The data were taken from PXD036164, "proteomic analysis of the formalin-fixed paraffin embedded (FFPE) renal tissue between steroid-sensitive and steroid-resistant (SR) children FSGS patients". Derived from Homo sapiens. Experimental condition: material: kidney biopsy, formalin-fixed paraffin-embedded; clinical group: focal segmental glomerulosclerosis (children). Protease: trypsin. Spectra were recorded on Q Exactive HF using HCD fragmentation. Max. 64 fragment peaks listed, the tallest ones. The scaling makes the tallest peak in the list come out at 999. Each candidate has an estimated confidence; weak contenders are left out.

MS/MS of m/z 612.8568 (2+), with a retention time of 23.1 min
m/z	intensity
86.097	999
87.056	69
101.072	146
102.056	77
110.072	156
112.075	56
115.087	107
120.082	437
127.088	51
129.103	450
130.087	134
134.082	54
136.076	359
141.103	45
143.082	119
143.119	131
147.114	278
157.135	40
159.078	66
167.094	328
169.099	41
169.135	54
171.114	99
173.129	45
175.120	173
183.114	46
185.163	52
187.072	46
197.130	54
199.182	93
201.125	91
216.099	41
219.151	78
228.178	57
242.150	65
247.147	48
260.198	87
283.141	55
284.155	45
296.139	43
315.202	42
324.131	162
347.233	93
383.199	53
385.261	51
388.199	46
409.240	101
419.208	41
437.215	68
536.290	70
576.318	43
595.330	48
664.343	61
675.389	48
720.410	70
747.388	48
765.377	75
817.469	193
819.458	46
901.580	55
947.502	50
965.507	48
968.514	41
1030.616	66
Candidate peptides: {"H(cam)EIVQTLSLK": "75%", "(cam)-HEIVQTLSLK": "15%"}
Localization is not certain.
From protein: Methanethiol oxidase (SELENBP1, Q13228) | Location: 236-245 | Protein's organism: Homo sapiens
Identified fragments, taking the likeliest candidate: 147.114 is y1 | 260.198 is y2 | 347.233 is y3 | 901.580 is y8 | 1030.616 is y9 | 324.131 is b2 | 437.215 is b3 | 536.290 is b4 | 664.343 is b5 | 383.199 is b6^2 | 965.507 is b8 | 129.103 is y1-H2O | 130.087 is y1-NH3 | 419.208 is b3-H2O | 747.388 is b6-H2O | 947.502 is b8-H2O | 167.094 is a1 | 296.139 is a2 | 173.129 is int(LS-CO) | 183.114 is int(LS-H2O) | 201.125 is int(LS) | 86.097 is imm(L/I) | 101.072 is imm(Q) | 102.056 is imm(E) | 110.072 is imm(H)